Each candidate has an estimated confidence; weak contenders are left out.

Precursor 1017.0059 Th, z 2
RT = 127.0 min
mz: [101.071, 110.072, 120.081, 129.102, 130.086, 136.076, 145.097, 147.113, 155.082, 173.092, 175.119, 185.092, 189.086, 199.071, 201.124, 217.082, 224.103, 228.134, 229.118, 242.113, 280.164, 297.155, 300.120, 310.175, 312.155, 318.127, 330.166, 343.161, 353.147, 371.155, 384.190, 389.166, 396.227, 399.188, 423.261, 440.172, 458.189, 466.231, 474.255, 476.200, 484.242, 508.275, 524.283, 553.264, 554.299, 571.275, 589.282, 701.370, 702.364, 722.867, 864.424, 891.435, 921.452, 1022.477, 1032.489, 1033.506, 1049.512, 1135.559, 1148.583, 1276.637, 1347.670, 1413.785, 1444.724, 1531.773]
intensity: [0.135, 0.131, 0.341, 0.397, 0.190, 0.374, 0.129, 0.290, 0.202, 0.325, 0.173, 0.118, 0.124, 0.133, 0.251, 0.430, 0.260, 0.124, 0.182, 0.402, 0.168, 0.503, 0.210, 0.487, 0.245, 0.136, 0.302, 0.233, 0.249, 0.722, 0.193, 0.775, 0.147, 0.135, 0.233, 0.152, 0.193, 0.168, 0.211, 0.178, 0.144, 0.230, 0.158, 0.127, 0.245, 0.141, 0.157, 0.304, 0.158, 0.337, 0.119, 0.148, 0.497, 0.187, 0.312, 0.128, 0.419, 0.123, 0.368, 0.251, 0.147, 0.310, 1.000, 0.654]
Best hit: ATSEISPAQVQGYFMLYK
Chance of being right: 99%
Cleavages seen: 15 of 17
Source protein: Mitochondrial chaperone BCS1 (Bcs1l, Q9CZP5)
Protein positions: 387-404
Neutral mass: 2031.997 Da
Peaks accounted for: immonium Q (101.071) | immonium F (120.081) | y1-18 (129.102) | y1-17 (130.086) | immonium Y (136.076) | a2 (145.097) | y1 (147.113) | b2-18 (155.082) | b2 (173.092) | internal-SP (185.092) | internal-TS (189.086) | internal-SE-18 (199.071) | internal-IS (201.124) | internal-SE (217.082) | internal-QV (228.134) | b3-18 (242.113) | internal-PAQ (297.155) | internal-TSE-18 (300.120) | y2 (310.175) | internal-SEI-18 (312.155) | internal-TSE (318.127) | internal-SEI (330.166) | b4-18 (371.155) | internal-SPAQ (384.190) | b4 (389.166) | y3 (423.261) | b5-18 (484.242) | internal-PAQVQ (524.283) | y4 (554.299) | b6-18 (571.275) | b6 (589.282) | y5 (701.370) | y12(2+) (722.867) | y6 (864.424) | y7 (921.452) | y8-17 (1032.489) | y8 (1049.512) | y9 (1148.583) | y10 (1276.637) | y11 (1347.670) | y12 (1444.724) | y13 (1531.773)

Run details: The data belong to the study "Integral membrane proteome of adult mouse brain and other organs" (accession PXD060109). Sampled organism(s): Mus musculus. Conditions of this sample: genotype: wild type; material: heart; extract: integral membrane fraction (carbonate-extracted); time: adult. The sample was digested using trypsin.